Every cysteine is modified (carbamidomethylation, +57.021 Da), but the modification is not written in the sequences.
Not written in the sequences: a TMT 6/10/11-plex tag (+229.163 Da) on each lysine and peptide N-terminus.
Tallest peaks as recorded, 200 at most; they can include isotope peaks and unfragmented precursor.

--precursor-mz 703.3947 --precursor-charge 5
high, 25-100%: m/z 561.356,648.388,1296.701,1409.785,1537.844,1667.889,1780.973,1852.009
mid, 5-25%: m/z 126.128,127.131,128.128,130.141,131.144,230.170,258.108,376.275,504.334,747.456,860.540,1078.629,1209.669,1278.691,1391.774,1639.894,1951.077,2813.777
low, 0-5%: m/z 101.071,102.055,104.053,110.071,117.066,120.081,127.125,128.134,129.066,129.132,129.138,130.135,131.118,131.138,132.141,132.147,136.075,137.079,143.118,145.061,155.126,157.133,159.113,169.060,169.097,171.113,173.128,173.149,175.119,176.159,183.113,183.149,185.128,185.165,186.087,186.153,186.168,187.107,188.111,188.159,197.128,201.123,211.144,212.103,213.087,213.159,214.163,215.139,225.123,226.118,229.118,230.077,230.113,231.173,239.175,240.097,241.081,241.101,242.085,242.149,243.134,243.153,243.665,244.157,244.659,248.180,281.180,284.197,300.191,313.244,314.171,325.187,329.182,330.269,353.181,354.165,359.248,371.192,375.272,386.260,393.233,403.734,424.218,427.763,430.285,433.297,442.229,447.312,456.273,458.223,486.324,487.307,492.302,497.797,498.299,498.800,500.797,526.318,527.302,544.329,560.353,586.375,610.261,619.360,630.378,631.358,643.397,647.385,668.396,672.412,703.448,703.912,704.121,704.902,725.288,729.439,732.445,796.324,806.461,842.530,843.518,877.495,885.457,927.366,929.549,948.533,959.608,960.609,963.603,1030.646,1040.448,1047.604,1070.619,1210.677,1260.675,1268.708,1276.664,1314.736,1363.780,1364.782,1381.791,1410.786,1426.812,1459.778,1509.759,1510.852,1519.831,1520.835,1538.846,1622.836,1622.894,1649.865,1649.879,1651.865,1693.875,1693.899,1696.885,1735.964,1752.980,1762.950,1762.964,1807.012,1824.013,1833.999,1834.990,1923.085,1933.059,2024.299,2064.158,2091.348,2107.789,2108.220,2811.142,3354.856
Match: SLGVGYAAVDNPIFYKPNTAMLLGDAK
Confidence in the match: 60%
Precursor neutral mass: 3511.937 Da
Fragment assignments:
104.053 → immonium M
120.081 → immonium F
126.128 → reporter
127.125 → reporter
127.131 → reporter
128.128 → reporter
128.134 → reporter
129.132 → reporter
129.138 → reporter
130.135 → reporter
130.141 → reporter
131.138 → reporter
131.144 → reporter
132.141 → reporter M+1
132.147 → reporter M+1
136.075 → immonium Y
137.079 → immonium Y M+1
230.170 → tag ion
231.173 → tag ion M+1
359.248 → y1-NH3
376.275 → y1
430.285 → b2
447.312 → y2
487.307 → b3
544.329 → y3-H2O
586.375 → b4
619.360 → y4
643.397 → b5
732.445 → y5
806.461 → b6
877.495 → b7
948.533 → b8
1047.604 → b9
1070.619 → y15^2
1260.675 → b20-NH3^2
1276.664 → b11

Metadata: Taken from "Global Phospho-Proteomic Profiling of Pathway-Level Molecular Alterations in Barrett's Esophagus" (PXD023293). Organism of origin: Homo sapiens. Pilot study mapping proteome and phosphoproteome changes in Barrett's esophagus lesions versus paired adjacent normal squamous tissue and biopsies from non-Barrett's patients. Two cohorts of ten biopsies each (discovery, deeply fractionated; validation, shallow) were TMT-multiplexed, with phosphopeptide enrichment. Sample details: material: esophageal biopsy; multiplexed: Barrett's esophagus, paired adjacent normal and non-Barrett's control biopsies. The enzyme used for digestion was trypsin. The instrument used was Q Exactive HF-X. Fragment peaks have been charge-reduced to 1+ wherever their charge could be determined.